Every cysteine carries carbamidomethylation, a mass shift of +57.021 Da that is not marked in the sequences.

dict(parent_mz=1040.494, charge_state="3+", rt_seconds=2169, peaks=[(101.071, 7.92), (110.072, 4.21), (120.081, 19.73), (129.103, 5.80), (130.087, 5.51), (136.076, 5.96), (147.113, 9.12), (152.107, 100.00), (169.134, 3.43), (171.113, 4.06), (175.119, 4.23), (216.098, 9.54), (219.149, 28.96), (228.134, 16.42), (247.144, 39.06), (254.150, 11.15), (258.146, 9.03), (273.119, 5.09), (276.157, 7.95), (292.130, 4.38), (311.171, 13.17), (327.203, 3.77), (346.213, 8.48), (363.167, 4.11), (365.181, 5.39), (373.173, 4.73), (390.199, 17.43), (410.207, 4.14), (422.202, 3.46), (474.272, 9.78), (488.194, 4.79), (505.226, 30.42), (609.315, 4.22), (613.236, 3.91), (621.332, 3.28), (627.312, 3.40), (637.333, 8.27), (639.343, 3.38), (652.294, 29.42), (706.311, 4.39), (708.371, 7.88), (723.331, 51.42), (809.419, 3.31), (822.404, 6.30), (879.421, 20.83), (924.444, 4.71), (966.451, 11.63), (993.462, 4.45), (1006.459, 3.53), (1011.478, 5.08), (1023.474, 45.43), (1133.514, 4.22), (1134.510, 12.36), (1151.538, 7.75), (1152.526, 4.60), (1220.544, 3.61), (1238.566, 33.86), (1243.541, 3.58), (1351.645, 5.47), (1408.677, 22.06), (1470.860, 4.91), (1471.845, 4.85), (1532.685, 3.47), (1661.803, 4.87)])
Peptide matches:
1. FVVQYATDSMTSQGK[+68.0262]GLSQGSGVAFDNEK [99%]
Theoretical neutral mass: 3118.4553 Da; Intensity explained: 78%; Bonds covered: 23 of 28; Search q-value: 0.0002; Source protein: Maltoporin (lamB, Q8X5W7); Residues: 255-283; Neutral mass: 3118.460 Da; Residues whose order the peaks leave open: F1-V2, M10-Q13, G14-K15
Annotation: {"147.11": "y1", "276.16": "y2", "390.20": "y3", "505.23": "y4", "652.29": "y5", "723.33": "y6", "822.40": "y7", "879.42": "y8", "966.45": "y9", "1023.47": "y10", "1151.54": "y11", "1238.57": "y12", "1351.65": "y13", "1408.68": "y14", "1661.80": "y16", "247.14": "b2", "346.21": "b3", "474.27": "b4", "637.33": "b5", "708.37": "b6", "809.42": "b7", "924.44": "b8", "1011.48": "b9", "129.10": "y1-H2O", "130.09": "y1-NH3", "258.15": "y2-H2O", "373.17": "y3-NH3", "488.19": "y4-NH3", "706.31": "y6-NH3", "1133.51": "y11-H2O", "1134.51": "y11-NH3", "1220.54": "y12-H2O", "993.46": "b9-H2O", "219.15": "a2", "171.11": "int. GL", "216.10": "int. SQ", "228.13": "int. VQ", "254.15": "int. GK[+68.0262]", "273.12": "int. SQG", "292.13": "int. QY", "311.17": "int. GK[+68.0262]G", "327.20": "int. VVQ", "363.17": "int. QYA", "101.07": "Imm-Q", "120.08": "Imm-F", "136.08": "Imm-Y"}

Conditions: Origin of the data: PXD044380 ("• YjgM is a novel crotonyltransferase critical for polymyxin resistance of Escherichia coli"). Species of origin: Escherichia coli. Whole-cell protein digested with trypsin; crotonyl-lysine peptides enriched with anti-crotonyl resin; nanoLC on a 15 cm C18 column with a 40 min gradient; NSI Q Exactive Plus MS/MS. Conditions of this sample: material: whole-cell protein; genotype: wild type; extract: crotonyl-lysine peptide enrichment. The protease here was trypsin. Fragmentation technique: HCD.